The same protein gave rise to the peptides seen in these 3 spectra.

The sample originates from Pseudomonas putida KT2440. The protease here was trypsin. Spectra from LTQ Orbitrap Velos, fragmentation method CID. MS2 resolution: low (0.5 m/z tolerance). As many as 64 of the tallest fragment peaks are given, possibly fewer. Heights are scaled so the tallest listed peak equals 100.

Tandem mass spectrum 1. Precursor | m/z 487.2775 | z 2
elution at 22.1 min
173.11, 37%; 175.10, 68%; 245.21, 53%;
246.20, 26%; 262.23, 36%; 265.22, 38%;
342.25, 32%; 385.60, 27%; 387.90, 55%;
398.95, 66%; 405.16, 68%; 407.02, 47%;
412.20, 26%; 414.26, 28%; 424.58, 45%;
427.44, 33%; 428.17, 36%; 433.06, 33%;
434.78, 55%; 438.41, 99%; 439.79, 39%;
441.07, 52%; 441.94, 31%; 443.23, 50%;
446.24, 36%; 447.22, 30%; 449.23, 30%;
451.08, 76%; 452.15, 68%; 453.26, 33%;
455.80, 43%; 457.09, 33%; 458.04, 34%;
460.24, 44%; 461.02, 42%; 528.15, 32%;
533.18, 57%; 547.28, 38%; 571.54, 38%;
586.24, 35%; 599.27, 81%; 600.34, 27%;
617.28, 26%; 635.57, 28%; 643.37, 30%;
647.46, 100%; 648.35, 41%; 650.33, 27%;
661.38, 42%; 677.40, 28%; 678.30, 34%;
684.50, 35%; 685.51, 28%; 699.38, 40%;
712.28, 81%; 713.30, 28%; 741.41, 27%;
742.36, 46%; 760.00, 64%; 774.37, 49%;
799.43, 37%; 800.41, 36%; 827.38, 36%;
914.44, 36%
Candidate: [Carbamidomethyl]-RLNSAISR - 90%
Ion assignments:
175.10,y1+
262.23,y2+
446.24,y4+
533.18,y5+
647.46,y6+
441.07,b3+
528.15,b4+
599.27,b5+
712.28,b6+
799.43,b7+
600.34,b5+ 13C
648.35,y6+ 13C
713.30,b6+ 13C

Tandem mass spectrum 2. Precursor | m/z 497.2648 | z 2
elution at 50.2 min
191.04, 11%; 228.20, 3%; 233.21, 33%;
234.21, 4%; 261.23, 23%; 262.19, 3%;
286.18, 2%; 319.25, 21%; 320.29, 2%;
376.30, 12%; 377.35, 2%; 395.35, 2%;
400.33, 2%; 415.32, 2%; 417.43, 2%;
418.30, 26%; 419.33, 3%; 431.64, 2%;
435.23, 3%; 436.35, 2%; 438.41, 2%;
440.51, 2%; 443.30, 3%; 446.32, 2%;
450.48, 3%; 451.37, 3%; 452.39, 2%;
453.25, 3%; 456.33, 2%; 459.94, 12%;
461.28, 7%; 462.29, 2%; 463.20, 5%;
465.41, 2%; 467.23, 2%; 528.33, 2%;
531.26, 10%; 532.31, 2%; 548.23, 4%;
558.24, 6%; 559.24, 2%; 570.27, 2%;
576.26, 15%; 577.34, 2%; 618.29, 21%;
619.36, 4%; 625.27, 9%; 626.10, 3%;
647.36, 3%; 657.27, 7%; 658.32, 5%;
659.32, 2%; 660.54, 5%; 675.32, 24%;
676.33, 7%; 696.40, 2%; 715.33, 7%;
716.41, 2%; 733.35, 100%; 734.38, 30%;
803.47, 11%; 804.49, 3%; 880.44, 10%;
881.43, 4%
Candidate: LFDSLVKDG - 99%
Ion assignments:
191.04,y2+
319.25,y3+
418.30,y4+
531.26,y5+
618.29,y6+
733.35,y7+
880.44,y8+
261.23,b2+
376.30,b3+
463.20,b4+
576.26,b5+
675.32,b6+
803.47,b7+
459.94,b8++
715.33,y7-H2O+
558.24,b5-H2O+
657.27,b6-H2O+
233.21,a2+
435.23,a4+
647.36,a6+
377.35,b3+ 13C
419.33,y4+ 13C
532.31,y5+ 13C
559.24,b5-H2O+ 13C
577.34,b5+ 13C
619.36,y6+ 13C
676.33,b6+ 13C
734.38,y7+ 13C
804.49,b7+ 13C
881.43,y8+ 13C

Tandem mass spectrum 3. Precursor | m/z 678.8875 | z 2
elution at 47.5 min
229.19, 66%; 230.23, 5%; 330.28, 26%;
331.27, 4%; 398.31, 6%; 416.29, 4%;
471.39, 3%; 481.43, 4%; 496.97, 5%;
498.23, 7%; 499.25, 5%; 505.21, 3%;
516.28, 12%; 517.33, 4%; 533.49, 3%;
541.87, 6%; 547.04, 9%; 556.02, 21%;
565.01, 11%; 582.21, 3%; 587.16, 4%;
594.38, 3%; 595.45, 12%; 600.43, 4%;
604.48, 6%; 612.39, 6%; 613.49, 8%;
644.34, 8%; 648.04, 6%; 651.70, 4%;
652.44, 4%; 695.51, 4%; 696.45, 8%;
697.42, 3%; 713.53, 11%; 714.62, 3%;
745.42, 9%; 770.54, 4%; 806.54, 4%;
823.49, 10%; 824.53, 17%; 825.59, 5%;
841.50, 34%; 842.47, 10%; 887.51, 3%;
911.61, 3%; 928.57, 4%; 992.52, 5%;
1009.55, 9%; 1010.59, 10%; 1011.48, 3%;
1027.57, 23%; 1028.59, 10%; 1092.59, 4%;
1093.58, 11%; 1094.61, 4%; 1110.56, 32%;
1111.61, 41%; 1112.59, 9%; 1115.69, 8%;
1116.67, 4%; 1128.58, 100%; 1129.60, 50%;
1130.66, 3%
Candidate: QIEKLTGASVTPI - 99%
Ion assignments:
229.19,y2+
330.28,y3+
516.28,y5+
644.34,y7+
745.42,y8+
1115.69,y11+
612.39,b5+
713.53,b6+
770.54,b7+
841.50,b8+
928.57,b9+
1027.57,b10+
1128.58,b11+
565.01,b11++
498.23,y5-H2O+
481.43,b4-H2O+
594.38,b5-H2O+
595.45,b5-NH3+
695.51,b6-H2O+
696.45,b6-NH3+
823.49,b8-H2O+
824.53,b8-NH3+
1009.55,b10-H2O+
1010.59,b10-NH3+
1110.56,b11-H2O+
1111.61,b11-NH3+
471.39,a4+
517.33,y5+ 13C
697.42,b6-NH3+ 13C
714.62,b6+ 13C
825.59,b8-NH3+ 13C
842.47,b8+ 13C
1011.48,b10-NH3+ 13C
1028.59,b10+ 13C
1112.59,b11-NH3+ 13C
1116.67,y11+ 13C
1129.60,b11+ 13C

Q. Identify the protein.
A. Polyhydroxyalkanoate granule-associated protein GA2 (PP_5007, Q88D21).

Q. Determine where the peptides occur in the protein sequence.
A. LFDSLVKDG (43-51), RLNSAISR (98-105), QIEKLTGASVTPI (127-139).

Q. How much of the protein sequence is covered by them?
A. They cover 11% of the protein, 30 of its 261 residues.